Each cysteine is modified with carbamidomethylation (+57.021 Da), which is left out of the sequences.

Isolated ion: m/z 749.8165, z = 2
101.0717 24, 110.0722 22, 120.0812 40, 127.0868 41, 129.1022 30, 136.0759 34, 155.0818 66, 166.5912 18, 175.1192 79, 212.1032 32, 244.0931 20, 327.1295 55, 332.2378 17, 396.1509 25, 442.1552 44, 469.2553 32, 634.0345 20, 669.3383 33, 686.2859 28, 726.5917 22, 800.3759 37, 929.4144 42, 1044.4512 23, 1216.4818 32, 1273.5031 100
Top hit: GAPGGDDEMAEFFR (99%)
PTMs: none; Mass error: -0.7 ppm; Backbone bonds with an ion: 8 of 13; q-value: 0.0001; Observed mass: 1497.618 Da; Residues whose order the peaks leave open: G1-P3, G5-D6, A10-E11
Peak annotations: y11 = 1273.5031, y1 = 175.1192, internal PG = 155.0818, internal PGGD = 327.1295, internal PGGDD = 442.1552, y7 = 929.4144, internal PG-28 = 127.0868, imm. F = 120.0812, y6 = 800.3759, y5 = 669.3383, y10 = 1216.4818, y3 = 469.2553, internal PGG = 212.1032, a2 = 101.0717, y8 = 1044.4512

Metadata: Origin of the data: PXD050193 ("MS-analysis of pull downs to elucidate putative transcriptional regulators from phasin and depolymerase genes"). Taxonomy: Cupriavidus necator H16. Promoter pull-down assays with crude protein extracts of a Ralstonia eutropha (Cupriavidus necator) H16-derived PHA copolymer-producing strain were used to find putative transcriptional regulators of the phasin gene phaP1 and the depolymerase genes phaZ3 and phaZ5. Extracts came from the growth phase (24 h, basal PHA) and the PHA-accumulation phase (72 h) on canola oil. Conditions of this sample: strain: Re2058/pCB113 (derived from H16); material: promoter pull-down eluate from crude protein extract; medium: mineral salts medium with canola oil and urea; treatment: promoter DNA pull-down. Enzymatic digestion was performed using trypsin. Spectra from Q Exactive HF. The peak lists were processed by MaxQuant, which moves fragments of known charge to their 1+ m/z.